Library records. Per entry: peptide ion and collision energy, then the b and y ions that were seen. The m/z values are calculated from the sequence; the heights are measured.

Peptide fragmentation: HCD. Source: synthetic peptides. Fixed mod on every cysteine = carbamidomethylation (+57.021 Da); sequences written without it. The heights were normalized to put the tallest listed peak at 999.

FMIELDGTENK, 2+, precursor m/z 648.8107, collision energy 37
mass_to_charge: 147.113 int: 211 ann: y1
mass_to_charge: 261.156 int: 627 ann: y2
mass_to_charge: 279.116 int: 999 ann: b2
mass_to_charge: 390.198 int: 243 ann: y3
mass_to_charge: 392.200 int: 83 ann: b3
mass_to_charge: 491.246 int: 133 ann: y4
mass_to_charge: 521.243 int: 48 ann: b4
mass_to_charge: 548.267 int: 718 ann: y5
mass_to_charge: 663.294 int: 480 ann: y6
mass_to_charge: 776.378 int: 542 ann: y7
mass_to_charge: 905.421 int: 595 ann: y8
mass_to_charge: 1018.505 int: 492 ann: y9
mass_to_charge: 1149.546 int: 59 ann: y10

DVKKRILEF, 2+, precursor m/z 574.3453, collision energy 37
mass_to_charge: 166.086 int: 417 ann: y1
mass_to_charge: 215.103 int: 63 ann: b2
mass_to_charge: 295.129 int: 23 ann: y2
mass_to_charge: 314.200 int: 64 ann: b5 2+
mass_to_charge: 403.250 int: 21 ann: y6 2+
mass_to_charge: 427.285 int: 122 ann: b7 2+
mass_to_charge: 467.298 int: 397 ann: y7 2+
mass_to_charge: 491.806 int: 201 ann: b8 2+
mass_to_charge: 516.832 int: 231 ann: y8 2+
mass_to_charge: 627.394 int: 112 ann: b5
mass_to_charge: 677.398 int: 302 ann: y5
mass_to_charge: 740.478 int: 87 ann: b6
mass_to_charge: 805.493 int: 999 ann: y6
mass_to_charge: 853.562 int: 105 ann: b7
mass_to_charge: 933.588 int: 750 ann: y7
mass_to_charge: 982.604 int: 90 ann: b8

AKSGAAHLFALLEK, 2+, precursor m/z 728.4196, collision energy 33
mass_to_charge: 147.113 int: 652 ann: y1
mass_to_charge: 200.139 int: 478 ann: b2
mass_to_charge: 276.155 int: 571 ann: y2
mass_to_charge: 287.171 int: 126 ann: b3
mass_to_charge: 312.167 int: 29 ann: b7 2+
mass_to_charge: 344.193 int: 79 ann: b4
mass_to_charge: 368.709 int: 48 ann: b8 2+
mass_to_charge: 389.239 int: 449 ann: y3
mass_to_charge: 415.230 int: 173 ann: b5
mass_to_charge: 442.243 int: 168 ann: b9 2+
mass_to_charge: 477.761 int: 376 ann: b10 2+
mass_to_charge: 485.790 int: 161 ann: y8 2+
mass_to_charge: 486.267 int: 180 ann: b6
mass_to_charge: 502.324 int: 218 ann: y4
mass_to_charge: 521.308 int: 49 ann: y9 2+
mass_to_charge: 534.303 int: 364 ann: b11 2+
mass_to_charge: 556.827 int: 46 ann: y10 2+
mass_to_charge: 573.361 int: 220 ann: y5
mass_to_charge: 585.338 int: 186 ann: y11 2+
mass_to_charge: 590.846 int: 111 ann: b12 2+
mass_to_charge: 623.326 int: 249 ann: b7
mass_to_charge: 628.854 int: 999 ann: y12 2+
mass_to_charge: 655.367 int: 104 ann: b13 2+
mass_to_charge: 692.901 int: 339 ann: y13 2+
mass_to_charge: 720.429 int: 547 ann: y6
mass_to_charge: 736.410 int: 325 ann: b8
mass_to_charge: 833.513 int: 440 ann: y7
mass_to_charge: 883.478 int: 205 ann: b9
mass_to_charge: 954.516 int: 379 ann: b10
mass_to_charge: 970.572 int: 514 ann: y8
mass_to_charge: 1041.609 int: 379 ann: y9
mass_to_charge: 1067.600 int: 637 ann: b11
mass_to_charge: 1112.646 int: 79 ann: y10
mass_to_charge: 1169.668 int: 229 ann: y11
mass_to_charge: 1180.684 int: 329 ann: b12
mass_to_charge: 1256.700 int: 743 ann: y12
mass_to_charge: 1309.726 int: 191 ann: b13

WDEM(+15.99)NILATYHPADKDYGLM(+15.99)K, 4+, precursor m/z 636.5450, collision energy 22
mass_to_charge: 147.113 int: 20 ann: y1
mass_to_charge: 302.114 int: 114 ann: b2
mass_to_charge: 371.676 int: 21 ann: y6 2+
mass_to_charge: 430.876 int: 26 ann: y11 3+
mass_to_charge: 431.156 int: 30 ann: b3
mass_to_charge: 435.723 int: 19 ann: y7 2+
mass_to_charge: 464.254 int: 28 ann: y4
mass_to_charge: 485.231 int: 20 ann: y12 3+
mass_to_charge: 518.913 int: 70 ann: y13 3+
mass_to_charge: 542.592 int: 123 ann: y14 3+
mass_to_charge: 577.282 int: 102 ann: y10 2+
mass_to_charge: 578.192 int: 30 ann: b4
mass_to_charge: 580.287 int: 225 ann: y15 3+
mass_to_charge: 617.982 int: 35 ann: y16 3+
mass_to_charge: 627.317 int: 111 ann: y5
mass_to_charge: 639.621 int: 24 ann: b16 3+
mass_to_charge: 645.811 int: 118 ann: y11 2+
mass_to_charge: 655.996 int: 38 ann: y17 3+
mass_to_charge: 692.234 int: 192 ann: b5
mass_to_charge: 693.975 int: 16 ann: b17 3+
mass_to_charge: 695.808 int: 30 ann: b11 2+
mass_to_charge: 705.008 int: 60 ann: y18 3+
mass_to_charge: 727.343 int: 103 ann: y12 2+
mass_to_charge: 742.344 int: 132 ann: y6
mass_to_charge: 748.022 int: 146 ann: y19 3+
mass_to_charge: 777.867 int: 305 ann: y13 2+
mass_to_charge: 786.364 int: 156 ann: y20 3+
mass_to_charge: 799.689 int: 30 ann: b20 3+
mass_to_charge: 805.319 int: 276 ann: b6
mass_to_charge: 813.385 int: 999 ann: y14 2+
mass_to_charge: 869.927 int: 695 ann: y15 2+
mass_to_charge: 870.439 int: 601 ann: y7
mass_to_charge: 918.403 int: 35 ann: b7
mass_to_charge: 926.469 int: 19 ann: y16 2+
mass_to_charge: 983.491 int: 24 ann: y17 2+
mass_to_charge: 989.440 int: 20 ann: b8
mass_to_charge: 1153.556 int: 14 ann: y10

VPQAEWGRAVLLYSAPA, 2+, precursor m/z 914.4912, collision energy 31
mass_to_charge: 187.108 int: 999 ann: y2
mass_to_charge: 197.128 int: 36 ann: b2
mass_to_charge: 258.145 int: 119 ann: y3
mass_to_charge: 325.187 int: 29 ann: b3
mass_to_charge: 345.177 int: 9 ann: y4
mass_to_charge: 396.224 int: 39 ann: b4
mass_to_charge: 498.257 int: 69 ann: b9 2+
mass_to_charge: 525.267 int: 43 ann: b5
mass_to_charge: 547.791 int: 82 ann: b10 2+
mass_to_charge: 604.333 int: 256 ann: b11 2+
mass_to_charge: 660.875 int: 186 ann: b12 2+
mass_to_charge: 711.346 int: 14 ann: b6
mass_to_charge: 742.406 int: 64 ann: b13 2+
mass_to_charge: 785.922 int: 46 ann: b14 2+
mass_to_charge: 995.506 int: 59 ann: b9
mass_to_charge: 1094.574 int: 83 ann: b10
mass_to_charge: 1117.636 int: 28 ann: y11
mass_to_charge: 1207.658 int: 120 ann: b11
mass_to_charge: 1303.716 int: 32 ann: y12
mass_to_charge: 1320.742 int: 142 ann: b12
mass_to_charge: 1483.806 int: 66 ann: b13
mass_to_charge: 1503.795 int: 10 ann: y14
mass_to_charge: 1570.838 int: 55 ann: b14
mass_to_charge: 1641.875 int: 185 ann: b15

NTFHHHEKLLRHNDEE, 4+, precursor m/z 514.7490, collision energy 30
mass_to_charge: 148.060 int: 999 ann: y1
mass_to_charge: 216.098 int: 219 ann: b2
mass_to_charge: 277.103 int: 85 ann: y2
mass_to_charge: 473.904 int: 193 ann: y11 3+
mass_to_charge: 519.590 int: 155 ann: y12 3+
mass_to_charge: 565.277 int: 404 ann: y13 3+
mass_to_charge: 593.964 int: 680 ann: b14 3+
mass_to_charge: 614.299 int: 587 ann: y14 3+
mass_to_charge: 636.979 int: 963 ann: b15 3+
mass_to_charge: 647.982 int: 277 ann: y15 3+
mass_to_charge: 778.882 int: 221 ann: y12 2+
mass_to_charge: 847.411 int: 129 ann: y13 2+
mass_to_charge: 1025.501 int: 101 ann: y8

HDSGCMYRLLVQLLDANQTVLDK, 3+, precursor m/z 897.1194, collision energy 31
mass_to_charge: 147.113 int: 248 ann: y1
mass_to_charge: 253.093 int: 999 ann: b2
mass_to_charge: 262.140 int: 297 ann: y2
mass_to_charge: 375.224 int: 418 ann: y3
mass_to_charge: 474.292 int: 153 ann: y4
mass_to_charge: 560.737 int: 130 ann: b9 2+
mass_to_charge: 575.340 int: 115 ann: y5
mass_to_charge: 617.279 int: 237 ann: b10 2+
mass_to_charge: 666.813 int: 183 ann: b11 2+
mass_to_charge: 730.842 int: 554 ann: b12 2+
mass_to_charge: 787.384 int: 344 ann: b13 2+
mass_to_charge: 817.441 int: 97 ann: y7
mass_to_charge: 843.926 int: 99 ann: b14 2+
mass_to_charge: 888.479 int: 259 ann: y8
mass_to_charge: 901.440 int: 182 ann: b15 2+
mass_to_charge: 1003.505 int: 438 ann: y9
mass_to_charge: 1116.589 int: 227 ann: y10
mass_to_charge: 1219.133 int: 151 ann: y21 2+
mass_to_charge: 1276.646 int: 151 ann: y22 2+